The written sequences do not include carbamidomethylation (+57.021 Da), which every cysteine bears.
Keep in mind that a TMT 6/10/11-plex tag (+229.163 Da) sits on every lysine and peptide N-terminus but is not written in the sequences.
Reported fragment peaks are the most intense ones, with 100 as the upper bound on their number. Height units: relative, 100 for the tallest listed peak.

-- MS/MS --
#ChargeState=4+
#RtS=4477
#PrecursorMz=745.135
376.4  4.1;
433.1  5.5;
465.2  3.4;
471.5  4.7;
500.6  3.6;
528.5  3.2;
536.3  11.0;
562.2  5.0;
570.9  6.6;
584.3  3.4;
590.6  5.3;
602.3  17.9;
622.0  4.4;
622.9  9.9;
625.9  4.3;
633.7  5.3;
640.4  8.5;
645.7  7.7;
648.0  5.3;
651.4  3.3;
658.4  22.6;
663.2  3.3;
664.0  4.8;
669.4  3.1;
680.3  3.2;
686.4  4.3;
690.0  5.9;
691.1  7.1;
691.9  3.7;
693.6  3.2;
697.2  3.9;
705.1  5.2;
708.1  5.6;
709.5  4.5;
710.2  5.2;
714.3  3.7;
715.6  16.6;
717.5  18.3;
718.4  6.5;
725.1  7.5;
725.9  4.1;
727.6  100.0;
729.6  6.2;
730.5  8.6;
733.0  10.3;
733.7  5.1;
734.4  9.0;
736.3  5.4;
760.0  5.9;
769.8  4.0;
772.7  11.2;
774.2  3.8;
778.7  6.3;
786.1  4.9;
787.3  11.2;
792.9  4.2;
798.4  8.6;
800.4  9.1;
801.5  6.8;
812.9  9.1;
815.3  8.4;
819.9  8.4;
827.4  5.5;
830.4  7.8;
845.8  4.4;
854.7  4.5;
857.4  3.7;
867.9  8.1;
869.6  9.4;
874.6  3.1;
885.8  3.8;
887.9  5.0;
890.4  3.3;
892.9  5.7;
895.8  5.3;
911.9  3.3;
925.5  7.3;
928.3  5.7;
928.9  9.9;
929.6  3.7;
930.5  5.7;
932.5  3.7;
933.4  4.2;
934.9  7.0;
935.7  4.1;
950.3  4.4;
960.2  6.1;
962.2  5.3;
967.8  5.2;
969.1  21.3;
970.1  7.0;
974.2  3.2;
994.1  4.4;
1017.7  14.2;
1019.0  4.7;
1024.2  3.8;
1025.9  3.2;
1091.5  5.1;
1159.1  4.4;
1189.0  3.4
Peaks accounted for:
376.4: y1 +K
969.1: y14++
602.3: b4
800.4: y4 or b14++
928.9: b8 or y5
Assignment: SVSVPGATISDGWLAQNHQDTWK plus a sodium ion in place of a proton (+21.982 Da), site not determined (confidence 90%)
From protein: Nuclear receptor coactivator 4 (Ncoa4, Q5U4H9)

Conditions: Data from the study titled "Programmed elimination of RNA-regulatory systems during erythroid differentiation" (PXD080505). The study covers Homo sapiens and Mus musculus. The sample: material: sorted blood reticulocytes; method: TMT multiplexed, SPS-MS3 with FAIMS; fraction: BPRP fraction 09. Enzyme used for proteolysis: trypsin. Fragmentation: CID. Fragments were measured at unit resolution, so match them within 0.5 m/z.